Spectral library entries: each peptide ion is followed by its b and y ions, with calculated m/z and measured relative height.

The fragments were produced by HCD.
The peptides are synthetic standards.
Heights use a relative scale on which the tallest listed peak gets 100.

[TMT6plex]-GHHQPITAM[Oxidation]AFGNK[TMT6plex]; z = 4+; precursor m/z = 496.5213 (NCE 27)
245.663	2	y2++
274.174	1	y3++
281.158	2	b3++
345.188	13	b4++
347.708	6	y4++
357.868	4	b8+++
376.276	18	y1
383.226	3	y5++
393.714	2	b5++
406.880	23	b9+++
424.251	4	b2
430.559	2	b10+++
450.256	9	b6++
490.319	24	y2
500.780	9	b7++
536.298	59	b8++
547.340	100	y3
561.310	5	b3
609.816	72	b9++
645.335	65	b10++
647.855	1	y10++
689.368	13	b4
694.409	11	y4
747.380	1	b12++
765.446	5	y5
899.505	2	b6

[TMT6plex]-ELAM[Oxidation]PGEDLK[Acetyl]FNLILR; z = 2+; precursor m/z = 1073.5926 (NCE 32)
175.119	25	y1
288.203	7	y2
359.213	68	b1
401.287	4	y3
472.297	56	b2
514.371	6	y4
543.334	100	b3
628.414	7	y5
686.355	3	b10++
690.369	42	b4
728.912	7	y12++
775.482	10	y6
802.429	1	y13++
873.453	2	b13++
945.588	6	y7
973.486	3	b7
1058.672	45	y8
1088.513	9	b8
1173.699	12	y9
1201.597	4	b9
1302.742	4	y10
1359.763	7	y11
1456.816	59	y12
1603.851	2	y13

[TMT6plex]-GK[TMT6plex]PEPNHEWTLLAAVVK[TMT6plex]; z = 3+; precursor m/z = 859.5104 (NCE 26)
376.276	59	y1
435.776	16	b4++
475.344	44	y2
541.324	19	b6++
574.413	28	y3
609.853	47	b7++
644.450	16	b2
645.450	53	y4
674.375	100	b8++
716.487	66	y5
748.445	6	y11++
767.414	34	b9++
805.467	12	y12++
817.938	44	b10++
829.571	38	y6
870.545	22	b4
874.480	41	b11++
931.022	28	b12++
942.655	19	y7
966.541	28	b13++
967.041	16	y15++
1002.059	16	b14++
1043.703	22	y8
1081.641	16	b6
1229.782	16	y9